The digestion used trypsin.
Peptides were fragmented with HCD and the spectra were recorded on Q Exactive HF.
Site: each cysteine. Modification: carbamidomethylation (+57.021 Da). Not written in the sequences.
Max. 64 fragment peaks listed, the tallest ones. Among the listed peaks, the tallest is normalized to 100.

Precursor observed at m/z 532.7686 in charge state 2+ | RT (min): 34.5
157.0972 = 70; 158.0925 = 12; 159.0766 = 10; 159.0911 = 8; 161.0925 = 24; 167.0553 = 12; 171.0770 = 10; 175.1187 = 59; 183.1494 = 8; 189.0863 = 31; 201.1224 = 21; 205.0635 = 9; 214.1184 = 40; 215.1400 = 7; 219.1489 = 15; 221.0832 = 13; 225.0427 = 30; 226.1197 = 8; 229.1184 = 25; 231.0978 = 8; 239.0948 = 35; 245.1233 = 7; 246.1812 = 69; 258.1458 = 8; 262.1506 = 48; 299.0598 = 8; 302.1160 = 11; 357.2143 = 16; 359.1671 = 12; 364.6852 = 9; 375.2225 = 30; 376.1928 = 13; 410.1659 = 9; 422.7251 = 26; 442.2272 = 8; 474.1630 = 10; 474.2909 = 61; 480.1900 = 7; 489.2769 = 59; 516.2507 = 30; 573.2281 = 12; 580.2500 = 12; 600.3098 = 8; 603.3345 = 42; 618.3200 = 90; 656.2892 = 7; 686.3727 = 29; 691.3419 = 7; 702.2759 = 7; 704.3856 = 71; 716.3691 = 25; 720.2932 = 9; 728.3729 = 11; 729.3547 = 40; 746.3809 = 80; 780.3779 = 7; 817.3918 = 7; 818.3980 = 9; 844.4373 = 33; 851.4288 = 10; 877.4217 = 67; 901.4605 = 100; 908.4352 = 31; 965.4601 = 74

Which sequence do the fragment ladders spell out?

Precursor at m/z 532.7686 and 2+, hence neutral mass 1063.523 Da.

y series, read from the C-terminus, beginning at water plus a proton (19.018):
y2 246.1812: +227.1634 = a gap that could be K + V
y3 375.2225: +129.0413 = E
y4 474.2909: +99.0684 = V
y5 603.3345: +129.0436 = E
y6 704.3856: +101.0511 = T
y8 908.4352: +204.0496 = a gap that could be G + M(+15.99)
y9 965.4601: +57.0249 = G
Mass difference, last y ion to MH+: 99.07 = V

The b ladder begins at 1.007 (a proton) and is read from the N-terminus:
b 157.0972: +156.0899 = a gap that could be R, or G + V
b 214.1184: +57.0212 = G

Across the two ladders, b 214.1184 to the complement of y 704.3856: 147.03 = M(+15.99)

What the steps support is VGGM(ox)TEVE[227.1634]; they leave the rest open.

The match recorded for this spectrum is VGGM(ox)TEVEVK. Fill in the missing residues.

227.1634 Da is VK, whose residues add up to 227.163.
Whole peptide: calculated 1063.522 Da, measured 1063.523.

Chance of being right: 0.99
Matched peaks: y9-CH4SO = 901.4605; y9 = 965.4601; y6 = 704.3856; b2 = 157.0972; y2 = 246.1812; y4 = 474.2909; y5 = 603.3345; b3 = 214.1184; y8-CH4SO = 844.4373; y8 = 908.4352; y3 = 375.2225; y6-H2O = 686.3727; y3-H2O = 357.2143; b6-H2O = 573.2281